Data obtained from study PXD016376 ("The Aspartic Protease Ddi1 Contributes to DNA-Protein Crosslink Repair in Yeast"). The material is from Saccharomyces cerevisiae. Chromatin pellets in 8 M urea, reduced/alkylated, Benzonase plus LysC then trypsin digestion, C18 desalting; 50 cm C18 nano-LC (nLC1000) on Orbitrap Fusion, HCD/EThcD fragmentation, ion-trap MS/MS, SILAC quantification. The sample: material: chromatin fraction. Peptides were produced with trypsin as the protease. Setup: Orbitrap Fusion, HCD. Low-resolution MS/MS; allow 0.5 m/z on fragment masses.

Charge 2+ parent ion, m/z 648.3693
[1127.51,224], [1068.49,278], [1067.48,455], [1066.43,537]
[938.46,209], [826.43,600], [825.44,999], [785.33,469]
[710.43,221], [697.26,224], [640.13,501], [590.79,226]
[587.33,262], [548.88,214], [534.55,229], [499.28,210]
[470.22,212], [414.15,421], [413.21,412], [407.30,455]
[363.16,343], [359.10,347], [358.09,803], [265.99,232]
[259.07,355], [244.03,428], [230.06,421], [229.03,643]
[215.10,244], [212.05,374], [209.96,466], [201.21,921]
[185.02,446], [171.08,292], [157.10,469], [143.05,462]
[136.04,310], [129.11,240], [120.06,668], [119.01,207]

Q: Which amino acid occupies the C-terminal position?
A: Lysine (K).

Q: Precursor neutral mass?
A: From (m/z − 1.00728) × 2 we get 1294.724 Da.

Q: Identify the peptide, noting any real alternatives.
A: DIELPTQPVRK
Reliability: near certain, 99%
Competing matches: nothing close

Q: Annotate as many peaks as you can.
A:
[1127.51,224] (?), [1068.49,278] (?), [1067.48,455] (?), [1066.43,537] (?)
[938.46,209] (y8), [826.43,600] (y7 iso1), [825.44,999] (y7), [785.33,469] (?)
[710.43,221] (y6-H2O), [697.26,224] (?), [640.13,501] (precursor-NH3++), [590.79,226] (y10++)
[587.33,262] (?), [548.88,214] (?), [534.55,229] (y9++), [499.28,210] (y4)
[470.22,212] (y8++), [414.15,421] (?), [413.21,412] (y7++), [407.30,455] (?)
[363.16,343] (?), [359.10,347] (?), [358.09,803] (b3), [265.99,232] (?)
[259.07,355] (?), [244.03,428] (?), [230.06,421] (?), [229.03,643] (b2)
[215.10,244] (?), [212.05,374] (?), [209.96,466] (?), [201.21,921] (a2)
[185.02,446] (?), [171.08,292] (?), [157.10,469] (?), [143.05,462] (?)
[136.04,310] (?), [129.11,240] (y1-H2O), [120.06,668] (?), [119.01,207] (?)

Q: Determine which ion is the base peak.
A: The signal at m/z 825.44 is annotated y7: the last 7 residues (PTQPVRK), charge 1+.

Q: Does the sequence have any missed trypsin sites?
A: 1; cleavage was missed after R10.